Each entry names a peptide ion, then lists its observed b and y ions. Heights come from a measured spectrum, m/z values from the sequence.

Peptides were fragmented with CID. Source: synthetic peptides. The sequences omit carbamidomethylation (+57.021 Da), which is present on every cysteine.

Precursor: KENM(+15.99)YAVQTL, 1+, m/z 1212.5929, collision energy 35
[1084.498, 4] y9
[1081.498, 100] b9
[980.451, 49] b8
[955.455, 5] y8
[852.392, 69] b7
[841.412, 3] y7
[753.324, 23] b6
[694.377, 2] y6
[682.286, 10] b5
[531.314, 4] y5
[519.223, 3] b4
[460.277, 1] y4
[372.188, 1] b3
[361.208, 2] y3

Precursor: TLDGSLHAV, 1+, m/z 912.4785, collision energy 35
[811.431, 1] y8
[795.400, 100] b8
[724.362, 64] b7
[698.347, 14] y7
[587.304, 2] b6
[583.320, 22] y6
[526.298, 1] y5
[474.219, 1] b5
[439.266, 5] y4
[387.187, 1] b4
[330.166, 1] b3
[326.182, 15] y3

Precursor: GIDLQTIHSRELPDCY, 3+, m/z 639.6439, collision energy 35
[1363.733, 1] b12
[1250.649, 1] b11
[1039.451, 1] y8
[952.419, 1] y7
[930.451, 1] y15++
[878.473, 1] b8
[873.909, 31] y14++
[868.425, 100] b15++
[816.396, 4] y13++
[796.318, 3] y6
[788.410, 11] b14++
[759.854, 3] y12++
[741.414, 1] b7
[730.896, 3] b13++
[695.825, 2] y11++
[682.370, 90] b12++
[667.276, 1] y5
[645.301, 1] y10++
[628.330, 22] b6
[625.828, 4] b11++
[561.307, 1] b10++
[554.192, 58] y4
[483.256, 1] b9++
[457.139, 1] y3
[399.224, 1] b4
[342.112, 3] y2
[286.140, 1] b3
[182.081, 1] y1

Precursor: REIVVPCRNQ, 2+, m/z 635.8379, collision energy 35
[1124.599, 6] b9
[1114.567, 25] y9
[1010.556, 3] b8
[985.525, 28] y8
[872.441, 17] y7
[854.455, 10] b7
[773.372, 16] y6
[694.425, 3] b6
[674.304, 39] y5
[597.372, 100] b5
[577.251, 5] y4
[562.803, 39] b9++
[557.787, 1] y9++
[505.782, 47] b8++
[498.303, 23] b4
[493.266, 3] y8++
[427.731, 2] b7++
[417.220, 6] y3
[399.235, 5] b3
[337.656, 2] y5++
[299.190, 1] b5++
[286.151, 10] b2
[261.119, 2] y2

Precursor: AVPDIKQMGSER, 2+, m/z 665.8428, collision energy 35
[1160.573, 4] y10
[1156.567, 1] b11
[1063.520, 1] y9
[1027.524, 1] b10
[948.493, 3] y8
[940.492, 1] b9
[883.471, 1] b8
[835.409, 4] y7
[752.430, 1] b7
[707.314, 5] y6
[630.324, 1] y11++
[624.372, 1] b6
[580.790, 100] y10++
[579.255, 2] y5
[578.787, 1] b11++
[532.264, 1] y9++
[514.266, 1] b10++
[496.277, 1] b5
[474.750, 10] y8++
[470.750, 1] b9++
[448.215, 2] y4
[418.208, 1] y7++
[391.194, 1] y3
[383.193, 1] b4
[354.161, 1] y6++
[304.162, 1] y2
[268.166, 1] b3

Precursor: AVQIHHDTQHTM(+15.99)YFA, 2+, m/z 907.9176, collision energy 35
[1516.664, 3] y12
[1415.648, 1] b12
[1403.580, 9] y11
[1268.613, 7] b11
[1266.521, 15] y10
[1167.565, 21] b10
[1129.462, 12] y9
[1030.506, 22] b9
[1014.435, 17] y8
[913.387, 1] y7
[872.399, 6] y14++
[863.394, 100] b14++
[822.865, 6] y13++
[801.400, 28] b7
[789.860, 70] b13++
[785.329, 16] y6
[758.836, 5] y12++
[708.328, 39] b12++
[702.294, 2] y11++
[686.373, 21] b6
[648.270, 5] y5
[634.810, 6] b11++
[584.286, 4] b10++
[565.235, 1] y9++
[549.314, 9] b5
[547.222, 1] y4
[457.197, 1] y7++
[451.728, 1] b8++
[412.255, 5] b4
[400.187, 1] y3
[299.171, 3] b3

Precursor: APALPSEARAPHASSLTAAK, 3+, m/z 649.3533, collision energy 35
[1209.670, 1] y12
[1053.569, 1] y11
[982.532, 1] y10
[964.521, 1] b10
[938.008, 1] y19++
[900.474, 2] b19++
[893.484, 1] b9
[889.481, 12] y18++
[885.479, 1] y9
[864.955, 1] b18++
[853.963, 8] y17++
[829.436, 1] b17++
[797.421, 100] y16++
[778.913, 1] b16++
[748.894, 2] y15++
[748.420, 2] y8
[737.383, 1] b8
[722.371, 1] b15++
[705.378, 1] y14++
[678.855, 1] b14++
[677.383, 1] y7
[666.346, 1] b7
[640.857, 6] y13++
[635.339, 1] b13++
[605.339, 1] y12++
[599.820, 1] b12++
[590.351, 1] y6
[537.303, 1] b6
[531.291, 1] b11++
[527.288, 1] y11++
[503.319, 1] y5
[491.769, 1] y10++
[482.764, 1] b10++
[450.271, 1] b5
[447.246, 1] b9++
[443.243, 1] y9++
[390.235, 1] y4
[353.218, 7] b4
[339.195, 1] y7++
[289.187, 1] y3
[240.134, 4] b3
[218.150, 1] y2
[195.621, 1] y4++

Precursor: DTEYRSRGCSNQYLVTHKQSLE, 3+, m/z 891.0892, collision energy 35
[1930.871, 1] b16
[1829.823, 1] b15
[1763.838, 1] y15
[1730.755, 1] b14
[1706.817, 1] y14
[1617.671, 1] b13
[1546.786, 1] y13
[1459.754, 1] y12
[1454.608, 1] b12
[1345.711, 1] y11
[1326.549, 1] b11
[1278.617, 9] y21++
[1262.604, 1] b21++
[1217.652, 1] y10
[1212.506, 1] b10
[1163.572, 2] y19++
[1162.545, 2] b19++
[1125.474, 1] b9
[1098.516, 31] b18++
[1054.589, 1] y9
[1034.469, 30] b17++
[1003.989, 2] y17++
[965.939, 16] b16++
[960.473, 1] y16++
[941.505, 3] y8
[915.415, 22] b15++
[908.422, 3] b7
[882.423, 3] y15++
[865.881, 6] b14++
[842.437, 100] y7
[809.339, 4] b13++
[773.897, 1] y13++
[752.321, 1] b6
[741.389, 4] y6
[730.381, 1] y12++
[727.807, 6] b12++
[673.359, 1] y11++
[665.289, 1] b5
[663.778, 2] b11++
[609.330, 1] y10++
[606.757, 1] b10++
[604.330, 6] y5
[563.241, 1] b9++
[527.798, 1] y9++
[509.188, 1] b4
[483.225, 1] b8++
[476.235, 2] y4
[471.256, 1] y8++
[454.715, 1] b7++
[371.198, 1] y6++
[348.177, 1] y3
[346.124, 1] b3
[333.148, 1] b5++
[261.145, 1] y2

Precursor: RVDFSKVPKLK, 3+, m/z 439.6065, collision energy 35
[946.608, 1] y8
[929.520, 1] b8
[832.468, 5] b7
[799.540, 1] y7
[733.399, 30] b6
[712.508, 2] y6
[605.304, 35] b5
[584.413, 22] y5
[580.856, 1] y10++
[529.311, 26] b9++
[518.272, 17] b4
[485.345, 100] y4
[473.808, 71] y8++
[465.264, 42] b8++
[416.737, 69] b7++
[400.274, 6] y7++
[388.292, 5] y3
[371.204, 64] b3
[367.203, 7] b6++
[356.758, 8] y6++
[303.156, 1] b5++
[292.710, 13] y5++
[260.197, 7] y2
[256.177, 5] b2
[243.176, 7] y4++
[186.106, 1] b3++
[147.113, 6] y1